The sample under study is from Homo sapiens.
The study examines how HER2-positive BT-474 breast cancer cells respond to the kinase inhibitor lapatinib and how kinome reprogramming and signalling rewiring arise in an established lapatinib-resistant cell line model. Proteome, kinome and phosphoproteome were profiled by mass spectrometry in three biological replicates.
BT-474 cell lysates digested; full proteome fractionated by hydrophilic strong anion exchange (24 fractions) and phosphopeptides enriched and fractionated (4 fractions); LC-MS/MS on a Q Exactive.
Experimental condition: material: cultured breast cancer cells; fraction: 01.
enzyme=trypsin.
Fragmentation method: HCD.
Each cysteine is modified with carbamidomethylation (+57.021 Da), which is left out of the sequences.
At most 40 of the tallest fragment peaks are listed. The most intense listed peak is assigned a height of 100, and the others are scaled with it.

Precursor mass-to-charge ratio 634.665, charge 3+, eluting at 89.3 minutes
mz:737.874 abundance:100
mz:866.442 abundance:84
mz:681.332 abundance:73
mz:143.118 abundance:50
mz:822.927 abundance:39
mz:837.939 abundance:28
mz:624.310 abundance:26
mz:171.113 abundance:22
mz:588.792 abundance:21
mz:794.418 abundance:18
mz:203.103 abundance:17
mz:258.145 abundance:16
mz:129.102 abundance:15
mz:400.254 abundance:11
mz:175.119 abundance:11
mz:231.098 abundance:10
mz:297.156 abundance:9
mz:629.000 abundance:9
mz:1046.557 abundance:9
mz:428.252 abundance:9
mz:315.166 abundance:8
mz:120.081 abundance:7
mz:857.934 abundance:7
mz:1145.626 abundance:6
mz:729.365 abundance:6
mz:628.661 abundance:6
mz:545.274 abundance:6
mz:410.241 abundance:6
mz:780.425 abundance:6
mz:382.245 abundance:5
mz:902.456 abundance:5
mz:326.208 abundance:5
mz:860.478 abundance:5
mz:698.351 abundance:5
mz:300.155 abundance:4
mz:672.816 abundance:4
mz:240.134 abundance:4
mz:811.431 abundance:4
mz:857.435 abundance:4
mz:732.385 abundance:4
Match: GLSGLLNASGGSWRELER
How sure: 99%
Modified residues: none | Molecular formula: C81H132N26O27 | Calculated monoisotopic mass: 1900.9755 Da | Share of listed intensity explained: 80% | Species: Homo sapiens | Observed mass: 1900.973 Da
What each peak is: a(2) = 143.118, b(2) = 171.113, y(1) = 175.119, b(3)-H2O = 240.134, b(3) = 258.145, b(4)-H2O = 297.156, b(4) = 315.166, a(5) = 400.254, b(5)-H2O = 410.241, b(5) = 428.252, y(9)^2 = 545.274, y(10)^2 = 588.792, y(11)^2 = 624.310, parent-H2O^3 = 628.661, parent-H2O^3 isotope = 629.000, y(12)-NH3^2 = 672.816, y(12)^2 = 681.332, y(13)-NH3^2 = 729.365, y(13)^2 = 737.874, y(14)^2 = 794.418, y(15)^2 = 822.927, y(16)-H2O^2 = 857.435, y(16)-NH3^2 = 857.934, y(16)^2 = 866.442